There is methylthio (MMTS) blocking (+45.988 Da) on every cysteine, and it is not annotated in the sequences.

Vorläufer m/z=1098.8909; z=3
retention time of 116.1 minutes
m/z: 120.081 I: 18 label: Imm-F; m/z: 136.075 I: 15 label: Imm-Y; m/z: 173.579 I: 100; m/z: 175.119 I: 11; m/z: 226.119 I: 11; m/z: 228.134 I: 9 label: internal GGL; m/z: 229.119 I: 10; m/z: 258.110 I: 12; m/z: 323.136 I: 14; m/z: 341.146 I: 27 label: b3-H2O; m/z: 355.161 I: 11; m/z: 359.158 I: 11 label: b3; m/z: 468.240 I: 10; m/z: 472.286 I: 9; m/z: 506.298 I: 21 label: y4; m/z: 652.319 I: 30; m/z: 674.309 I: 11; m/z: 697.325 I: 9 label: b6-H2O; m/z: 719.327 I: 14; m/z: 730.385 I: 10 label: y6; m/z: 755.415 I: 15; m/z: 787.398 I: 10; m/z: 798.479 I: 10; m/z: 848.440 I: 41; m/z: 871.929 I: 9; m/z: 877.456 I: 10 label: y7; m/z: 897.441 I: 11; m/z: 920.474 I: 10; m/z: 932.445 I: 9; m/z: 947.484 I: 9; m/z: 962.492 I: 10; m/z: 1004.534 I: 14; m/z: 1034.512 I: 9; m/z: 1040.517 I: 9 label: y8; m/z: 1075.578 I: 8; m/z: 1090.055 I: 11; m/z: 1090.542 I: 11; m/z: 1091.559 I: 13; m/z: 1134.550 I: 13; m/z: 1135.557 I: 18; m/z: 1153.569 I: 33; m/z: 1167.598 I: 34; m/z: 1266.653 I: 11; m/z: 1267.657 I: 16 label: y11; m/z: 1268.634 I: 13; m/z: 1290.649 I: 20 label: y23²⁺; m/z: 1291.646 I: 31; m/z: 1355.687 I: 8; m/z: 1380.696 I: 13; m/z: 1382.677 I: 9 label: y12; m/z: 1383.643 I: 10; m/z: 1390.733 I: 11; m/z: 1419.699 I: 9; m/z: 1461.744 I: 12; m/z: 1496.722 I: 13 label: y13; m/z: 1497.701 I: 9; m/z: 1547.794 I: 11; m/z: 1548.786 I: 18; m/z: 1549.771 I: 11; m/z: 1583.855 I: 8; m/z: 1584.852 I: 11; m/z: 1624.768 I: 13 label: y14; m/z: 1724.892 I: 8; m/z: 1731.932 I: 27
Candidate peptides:
- ETQVQELMGLVETLVQNN(deam)GGLYFSHPVYK (likely, 80%)
- other (unlikely, 20%)

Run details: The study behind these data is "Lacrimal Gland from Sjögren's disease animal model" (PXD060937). This one is from Mus musculus. The sample: material: lacrimal gland; strain: NOR/LtJ (NOD-derived); health: Sjögren's disease model (dry eye); time: 38 weeks of age; extract: urea lysate, S-Trap tryptic digest. The proteins had been digested by trypsin. Tandem mass spectra were obtained on Orbitrap Fusion ETD by means of HCD fragmentation.